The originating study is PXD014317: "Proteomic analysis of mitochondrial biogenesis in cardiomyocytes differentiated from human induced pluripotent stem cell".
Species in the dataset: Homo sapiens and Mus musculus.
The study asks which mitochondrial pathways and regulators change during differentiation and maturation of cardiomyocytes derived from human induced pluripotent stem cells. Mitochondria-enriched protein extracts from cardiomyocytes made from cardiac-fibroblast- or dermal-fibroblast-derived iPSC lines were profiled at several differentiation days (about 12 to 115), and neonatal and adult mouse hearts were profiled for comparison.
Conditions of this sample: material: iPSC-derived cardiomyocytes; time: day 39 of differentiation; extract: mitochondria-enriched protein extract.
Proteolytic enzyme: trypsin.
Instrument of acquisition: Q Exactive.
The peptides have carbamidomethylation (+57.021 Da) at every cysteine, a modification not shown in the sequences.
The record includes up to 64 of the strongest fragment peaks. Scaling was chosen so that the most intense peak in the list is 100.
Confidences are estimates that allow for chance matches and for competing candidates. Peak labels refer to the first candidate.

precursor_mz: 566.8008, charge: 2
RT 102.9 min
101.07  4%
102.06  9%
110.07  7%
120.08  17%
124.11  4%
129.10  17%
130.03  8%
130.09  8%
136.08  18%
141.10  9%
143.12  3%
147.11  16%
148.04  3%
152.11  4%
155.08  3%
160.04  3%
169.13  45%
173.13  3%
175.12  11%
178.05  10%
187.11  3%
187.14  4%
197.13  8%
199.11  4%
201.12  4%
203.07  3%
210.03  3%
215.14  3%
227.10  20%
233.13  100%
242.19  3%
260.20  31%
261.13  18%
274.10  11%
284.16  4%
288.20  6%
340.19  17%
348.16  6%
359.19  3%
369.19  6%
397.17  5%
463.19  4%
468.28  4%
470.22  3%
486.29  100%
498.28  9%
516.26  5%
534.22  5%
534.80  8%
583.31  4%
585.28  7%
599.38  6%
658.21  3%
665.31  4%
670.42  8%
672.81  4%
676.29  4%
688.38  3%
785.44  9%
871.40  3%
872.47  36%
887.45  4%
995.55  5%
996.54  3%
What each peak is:
147.11 y1 +K
260.20 y2 +L
486.29 y4 +PE
599.38 y5 +I
670.42 y6 +A
785.44 y7 +D
872.47 y8 +S
261.13 b2 +M[Oxidation]I
348.16 b3 +S
463.19 b4 +D
129.10 y1-18
130.09 y1-17
242.19 y2-18
468.28 y4-18
197.13 b2-64
284.16 b3-64
470.22 b5-64
583.31 b6-64
233.13 a2
534.80 p-64^2
173.13 internal IS-28
199.11 internal PE-28
201.12 internal IS
203.07 internal SD
227.10 internal PE
274.10 internal SDA
340.19 internal IPE
102.06 imm(E)
Candidate: M[Oxidation]ISDAIPELK [0.99]
Mods: oxidation on M1
Chemical formula: C49H85N11O17S
Protein: Malate dehydrogenase, mitochondrial (MDH2, P40926)
Organism: Homo sapiens
Observed mass: 1131.587 Da
Order taken from the database: M1-I2, P7-E8